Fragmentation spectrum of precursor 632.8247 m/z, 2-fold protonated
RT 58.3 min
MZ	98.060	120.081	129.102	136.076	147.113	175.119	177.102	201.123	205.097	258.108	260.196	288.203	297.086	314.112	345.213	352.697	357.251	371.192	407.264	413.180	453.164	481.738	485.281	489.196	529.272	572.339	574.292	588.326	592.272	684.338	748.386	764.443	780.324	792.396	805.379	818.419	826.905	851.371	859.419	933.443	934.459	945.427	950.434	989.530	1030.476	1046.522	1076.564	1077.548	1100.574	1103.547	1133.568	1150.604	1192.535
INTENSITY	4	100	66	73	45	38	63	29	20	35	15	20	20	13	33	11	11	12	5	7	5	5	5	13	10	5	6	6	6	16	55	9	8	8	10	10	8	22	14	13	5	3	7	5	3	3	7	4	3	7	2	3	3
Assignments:
imm(F)	120.081
y1-H2O	129.102
y1	147.113
b3-H2O	258.108
y2	260.196
b4-H2O	371.192
y3	407.264
internal PEDF	489.196
y6	748.386
y7-NH3	859.419
y8	989.530
y9	1076.564
Candidate sequences:
  STSLQPEDFIK (99%)
Molecular formula: C56H89N13O20
Precursor mass error: +0.1 ppm
Matched intensity: 41%
Bonds covered: 6 of 10
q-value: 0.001
Protein match: Breast cancer type 1 susceptibility protein homolog (Brca1, P48754)
Location: 502-512
Organism: Mus musculus
Observed mass: 1263.635 Da
Order taken from the database: S1-T2, L4-Q5, P6-D8

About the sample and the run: The material is from Mus musculus. Sample conditions: material: nuclear extract; extract: GFP-trap immunoprecipitate. Proteolytic enzyme: trypsin. Which instrument and fragmentation? Q Exactive HF-X and HCD.